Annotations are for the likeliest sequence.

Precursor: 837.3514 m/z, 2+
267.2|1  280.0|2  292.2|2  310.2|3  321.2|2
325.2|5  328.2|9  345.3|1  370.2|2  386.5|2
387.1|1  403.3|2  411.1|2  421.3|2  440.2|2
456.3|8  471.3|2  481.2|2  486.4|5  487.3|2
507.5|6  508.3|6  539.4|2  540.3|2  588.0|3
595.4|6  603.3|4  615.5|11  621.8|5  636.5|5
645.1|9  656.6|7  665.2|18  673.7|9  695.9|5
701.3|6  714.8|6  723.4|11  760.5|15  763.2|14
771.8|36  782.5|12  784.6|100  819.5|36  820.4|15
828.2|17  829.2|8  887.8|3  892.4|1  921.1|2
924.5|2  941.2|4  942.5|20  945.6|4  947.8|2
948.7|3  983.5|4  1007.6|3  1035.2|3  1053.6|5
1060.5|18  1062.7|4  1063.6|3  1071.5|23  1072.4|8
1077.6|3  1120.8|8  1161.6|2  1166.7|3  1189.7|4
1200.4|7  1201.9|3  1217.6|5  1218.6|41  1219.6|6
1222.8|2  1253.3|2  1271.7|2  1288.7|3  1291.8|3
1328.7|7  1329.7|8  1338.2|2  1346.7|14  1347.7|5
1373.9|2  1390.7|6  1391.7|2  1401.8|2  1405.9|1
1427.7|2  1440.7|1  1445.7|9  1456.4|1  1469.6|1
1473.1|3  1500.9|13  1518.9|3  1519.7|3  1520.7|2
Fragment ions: 310.2 (b3-H2O); 328.2 (b3); 421.3 (y3); 456.3 (b4); 508.3 (y4); 603.3 (b5); 673.7 (y10^2); 723.4 (y11^2); 760.5 (b12^2); 771.8 (y12^2); 782.5 (y6); 828.2 (precursor-H2O^2); 924.5 (y7-H2O); 942.5 (y7); 1071.5 (y8); 1072.4 (y8 iso1); 1166.7 (b9); 1218.6 (y9); 1219.6 (y9 iso1); 1328.7 (y10-H2O); 1329.7 (y10-NH3); 1346.7 (y10); 1347.7 (y10 iso1); 1390.7 (b11); 1391.7 (b11 iso1); 1445.7 (y11); 1519.7 (b12); 1520.7 (b12 iso1)
Shortlist:
* MPVQFEC(cam)NC(cam)SHEK(+8) (prob. 99%)
PTMs: carbamidomethylation on C7, carbamidomethylation on C9 and a heavy SILAC label on K13
Elemental formula: C62[13C]6H104N18[15N]2O23S3
Monoisotopic mass: 1672.6887 Da
Error: -0.3 ppm
Intensity explained: 40%
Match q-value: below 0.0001
Source protein: 33 kDa chaperonin (hslO, A6QEG4)
Species: Staphylococcus aureus
Order not fixed by the main ion series: N8-C9

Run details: Organism(s): Staphylococcus aureus subsp. aureus str. Newman. The sample: strain: Newman; material: cells; medium: chemically defined medium without methionine; treatment: methionine addition after methionine deprivation; dose: 10 mM methionine. Digestion of the proteins employed trypsin. Fragment m/z values are accurate only to about 0.5.